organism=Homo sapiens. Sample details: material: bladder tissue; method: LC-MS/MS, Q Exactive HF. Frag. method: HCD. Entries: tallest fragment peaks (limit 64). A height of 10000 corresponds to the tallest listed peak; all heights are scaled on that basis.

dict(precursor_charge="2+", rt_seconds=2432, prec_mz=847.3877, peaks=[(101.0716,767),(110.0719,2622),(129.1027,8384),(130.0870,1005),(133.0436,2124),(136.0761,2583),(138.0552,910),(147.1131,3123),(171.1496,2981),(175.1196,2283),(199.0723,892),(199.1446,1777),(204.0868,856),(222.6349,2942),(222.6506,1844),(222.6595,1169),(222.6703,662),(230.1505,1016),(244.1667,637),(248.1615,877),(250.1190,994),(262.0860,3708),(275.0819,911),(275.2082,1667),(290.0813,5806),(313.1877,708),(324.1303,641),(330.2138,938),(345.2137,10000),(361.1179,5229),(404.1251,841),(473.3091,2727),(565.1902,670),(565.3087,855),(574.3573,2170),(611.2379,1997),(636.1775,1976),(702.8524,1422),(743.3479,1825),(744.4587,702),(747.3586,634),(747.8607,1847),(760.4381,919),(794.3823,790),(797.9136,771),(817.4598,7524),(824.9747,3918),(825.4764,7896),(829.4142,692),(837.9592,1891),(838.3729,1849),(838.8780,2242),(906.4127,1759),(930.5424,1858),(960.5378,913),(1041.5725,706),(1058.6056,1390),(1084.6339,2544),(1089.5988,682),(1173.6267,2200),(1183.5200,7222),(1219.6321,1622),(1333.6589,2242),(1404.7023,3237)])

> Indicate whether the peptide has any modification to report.
Yes, it is modified: carbamidomethylation on C1 and carbamidomethylation on C4.

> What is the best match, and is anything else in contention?
1. C(cam)EAC(cam)DQLGWTKPTK 99%

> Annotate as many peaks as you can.
- 101.0716: imm Q
- 129.1027: y1-H2O
- 130.0870: y1-NH3
- 133.0436: a1
- 147.1131: y1
- 230.1505: y2-H2O
- 248.1615: y2
- 262.0860: a2
- 290.0813: b2
- 345.2137: y3
- 361.1179: b3
- 404.1251: internal C(cam)DQ
- 473.3091: y4
- 574.3573: y5
- 636.1775: b5
- 702.8524: y12 2+
- 760.4381: y6
- 817.4598: y7
- 838.8780: p-NH3 2+
- 930.5424: y8
- 1041.5725: y9-NH3
- 1058.6056: y9
- 1173.6267: y10
- 1333.6589: y11
- 1404.7023: y12